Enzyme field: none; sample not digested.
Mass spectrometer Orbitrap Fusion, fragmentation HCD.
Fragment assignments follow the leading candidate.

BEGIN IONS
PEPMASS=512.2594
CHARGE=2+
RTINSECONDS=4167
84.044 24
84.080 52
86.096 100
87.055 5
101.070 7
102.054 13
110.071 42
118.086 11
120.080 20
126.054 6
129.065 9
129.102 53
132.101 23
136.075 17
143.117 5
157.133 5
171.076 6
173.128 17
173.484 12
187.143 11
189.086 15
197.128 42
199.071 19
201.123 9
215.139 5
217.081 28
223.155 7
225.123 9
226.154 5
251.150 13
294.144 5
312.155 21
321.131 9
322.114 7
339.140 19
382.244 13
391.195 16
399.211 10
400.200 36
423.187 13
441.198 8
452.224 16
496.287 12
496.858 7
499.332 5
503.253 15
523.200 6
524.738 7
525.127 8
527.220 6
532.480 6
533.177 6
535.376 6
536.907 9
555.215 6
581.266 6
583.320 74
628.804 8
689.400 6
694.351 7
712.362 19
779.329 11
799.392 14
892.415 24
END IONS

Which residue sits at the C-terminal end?
Leucine or isoleucine, L/I.

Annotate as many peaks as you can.
86.096 [immonium L/I], 583.320 [y5], 110.071 [immonium H], 197.128 [a2], 400.200 [y7²⁺], 217.081 [SE internal], 892.415 [b8], 84.044 [a1], 132.101 [y1], 312.155 [b3], 712.362 [y6], 199.071 [SE-H2O internal], 339.140 [SNH internal], 173.128 [IS-CO internal], 391.195 [y7-H2O²⁺], 452.224 [SNHL internal], 189.086 [SE-CO internal], 503.253 [prec-H2O²⁺], 799.392 [y7], 102.054 [immonium E], 382.244 [y3], 423.187 [b4-H2O], 251.150 [HL internal], 496.287 [y4], 779.329 [b7], 201.123 [IS internal], 321.131 [SNH-H2O internal], 225.123 [b2], 441.198 [b4], 694.351 [y6-H2O], 223.155 [HL-CO internal], 101.070 [immonium Q], 294.144 [b3-H2O], 87.055 [immonium N]

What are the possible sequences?
[Gln->pyro-Glu]-QISESNHLI
Estimated probability: 99%

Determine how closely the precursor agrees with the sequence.
The m/z should be 512.2589 in theory, so the error is +0.9 ppm.

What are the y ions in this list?
y1, y3, y4, y5, y6 and y7.

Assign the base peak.
mz=86.096; ion=immonium L/I; description=the immonium ion of leucine or isoleucine

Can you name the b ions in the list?
b2, b3, b4, b7 and b8.